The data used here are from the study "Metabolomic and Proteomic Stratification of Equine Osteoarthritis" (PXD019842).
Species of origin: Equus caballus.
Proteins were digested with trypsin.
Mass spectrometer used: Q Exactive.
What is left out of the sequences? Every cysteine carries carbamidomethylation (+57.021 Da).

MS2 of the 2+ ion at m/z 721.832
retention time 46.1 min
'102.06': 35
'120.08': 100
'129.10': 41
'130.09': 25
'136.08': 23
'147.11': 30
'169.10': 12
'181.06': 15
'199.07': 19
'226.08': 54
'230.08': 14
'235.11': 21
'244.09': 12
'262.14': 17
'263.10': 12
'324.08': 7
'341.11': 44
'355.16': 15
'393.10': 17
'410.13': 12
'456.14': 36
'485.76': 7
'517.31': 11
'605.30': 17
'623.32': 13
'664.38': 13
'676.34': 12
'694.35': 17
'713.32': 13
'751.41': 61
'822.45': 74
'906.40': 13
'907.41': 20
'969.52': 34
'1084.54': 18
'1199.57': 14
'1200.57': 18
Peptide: ENDDFASFRVDK (prob. 0.99)
Calculated monoisotopic mass: 1441.6474 Da
Bonds covered: 9 of 11
Organism: Equus caballus
Peak assignments:
102.06 → a1
120.08 → immonium F
129.10 → y1-H2O
130.09 → y1-NH3
147.11 → y1
226.08 → b2-H2O
230.08 → int ND
235.11 → int SF
244.09 → b2
262.14 → y2
263.10 → int DF
341.11 → b3-H2O
456.14 → b4-H2O
517.31 → y4
664.38 → y5
713.32 → parent-NH3++
751.41 → y6
822.45 → y7
969.52 → y8
1084.54 → y9
1199.57 → y10
1200.57 → y10 iso1